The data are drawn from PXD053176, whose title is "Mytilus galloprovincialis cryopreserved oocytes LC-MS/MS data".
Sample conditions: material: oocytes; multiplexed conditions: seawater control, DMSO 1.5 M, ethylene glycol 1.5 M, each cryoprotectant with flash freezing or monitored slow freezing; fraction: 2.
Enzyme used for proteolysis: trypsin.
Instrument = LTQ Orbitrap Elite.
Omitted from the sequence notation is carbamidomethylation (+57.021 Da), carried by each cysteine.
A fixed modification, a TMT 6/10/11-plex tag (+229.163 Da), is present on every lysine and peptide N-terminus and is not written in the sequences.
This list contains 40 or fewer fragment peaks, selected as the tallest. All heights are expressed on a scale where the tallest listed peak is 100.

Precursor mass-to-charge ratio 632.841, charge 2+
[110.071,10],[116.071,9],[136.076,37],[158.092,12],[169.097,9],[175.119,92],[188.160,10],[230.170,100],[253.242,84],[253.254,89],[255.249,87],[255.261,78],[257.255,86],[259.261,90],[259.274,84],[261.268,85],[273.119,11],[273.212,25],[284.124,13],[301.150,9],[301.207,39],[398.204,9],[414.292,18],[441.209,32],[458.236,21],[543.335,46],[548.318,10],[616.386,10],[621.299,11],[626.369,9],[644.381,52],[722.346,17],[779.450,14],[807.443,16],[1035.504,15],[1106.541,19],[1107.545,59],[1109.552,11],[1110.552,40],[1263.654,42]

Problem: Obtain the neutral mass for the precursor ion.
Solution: Result 1263.667 Da; calc: (m/z − 1.00728) × 2.

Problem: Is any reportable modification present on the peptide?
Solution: Nope.

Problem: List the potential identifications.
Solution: ALETYPADR (confidence 99%)

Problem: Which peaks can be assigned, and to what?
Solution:
intact tag 230.170
y1 175.119
b4 644.381
b3 543.335
b1 301.207
imm. Y 136.076
y4-NH3 441.209
a1 273.212
y4 458.236
b2 414.292
y6 722.346
b5 807.443
a5 779.450
int PAD 284.124
y1-NH3 158.092
y5 621.299
y2-NH3 273.119
a4 616.386
b4-H2O 626.369